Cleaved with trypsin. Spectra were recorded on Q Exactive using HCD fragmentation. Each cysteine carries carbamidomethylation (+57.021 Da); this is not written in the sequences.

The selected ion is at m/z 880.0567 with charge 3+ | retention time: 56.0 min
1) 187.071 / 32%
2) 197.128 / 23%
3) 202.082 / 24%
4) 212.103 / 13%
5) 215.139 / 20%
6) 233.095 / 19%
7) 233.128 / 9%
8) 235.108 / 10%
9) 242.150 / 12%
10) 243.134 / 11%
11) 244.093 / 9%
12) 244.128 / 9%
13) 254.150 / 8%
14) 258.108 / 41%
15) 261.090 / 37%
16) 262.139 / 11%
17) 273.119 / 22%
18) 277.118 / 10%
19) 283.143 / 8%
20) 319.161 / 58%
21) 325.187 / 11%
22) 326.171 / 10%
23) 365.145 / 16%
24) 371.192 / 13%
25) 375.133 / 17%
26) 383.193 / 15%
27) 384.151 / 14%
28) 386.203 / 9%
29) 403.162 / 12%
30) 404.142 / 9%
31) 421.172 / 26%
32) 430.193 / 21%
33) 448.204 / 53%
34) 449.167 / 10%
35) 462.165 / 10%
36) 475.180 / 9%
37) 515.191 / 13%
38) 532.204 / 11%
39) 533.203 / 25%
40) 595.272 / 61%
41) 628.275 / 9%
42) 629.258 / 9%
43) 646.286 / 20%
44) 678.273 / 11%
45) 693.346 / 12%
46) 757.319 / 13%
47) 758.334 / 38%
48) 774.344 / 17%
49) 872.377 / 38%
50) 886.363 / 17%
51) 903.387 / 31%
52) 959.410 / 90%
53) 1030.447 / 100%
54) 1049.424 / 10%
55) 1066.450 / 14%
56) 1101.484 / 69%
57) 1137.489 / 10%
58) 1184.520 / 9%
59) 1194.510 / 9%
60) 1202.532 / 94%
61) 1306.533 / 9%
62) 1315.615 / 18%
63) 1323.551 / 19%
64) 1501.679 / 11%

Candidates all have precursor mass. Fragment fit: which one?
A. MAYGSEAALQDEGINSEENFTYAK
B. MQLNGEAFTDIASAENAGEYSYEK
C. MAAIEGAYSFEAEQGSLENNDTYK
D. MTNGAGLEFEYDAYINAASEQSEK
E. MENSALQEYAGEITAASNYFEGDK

The answer is E, MENSALQEYAGEITAASNYFEGDK. Count the b and y ions that match: 5 for A, 0 for B, 0 for C, 2 for D and 23 for E.

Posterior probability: 0.99
Fragment matches: 262.139 = y2, 319.161 = y3, 448.204 = y4, 595.272 = y5, 758.334 = y6, 872.377 = y7, 959.410 = y8, 1030.447 = y9, 1101.484 = y10, 1202.532 = y11, 1315.615 = y12, 1501.679 = y14, 261.090 = b2, 375.133 = b3, 462.165 = b4, 533.203 = b5, 646.286 = b6, 774.344 = b7, 903.387 = b8, 1066.450 = b9, 1137.489 = b10, 1194.510 = b11, 1323.551 = b12, 244.128 = y2-H2O, 430.193 = y4-H2O, 1184.520 = y11-H2O, 515.191 = b5-H2O, 628.275 = b6-H2O, 629.258 = b6-NH3, 757.319 = b7-NH3, 886.363 = b8-NH3, 1049.424 = b9-NH3, 1306.533 = b12-NH3, 233.095 = a2, 187.071 = int(GE), 197.128 = int(IT-H2O), 202.082 = int(NS), 215.139 = int(IT), 235.108 = int(YA), 242.150 = int(LQ), 243.134 = int(EI), 244.093 = int(EN), 258.108 = int(QE), 273.119 = int(NSA), 277.118 = int(FE), 365.145 = int(SNY), 371.192 = int(LQE), 386.203 = int(NSAL), 403.162 = int(QEY-H2O), 421.172 = int(QEY), 449.167 = int(FEGD)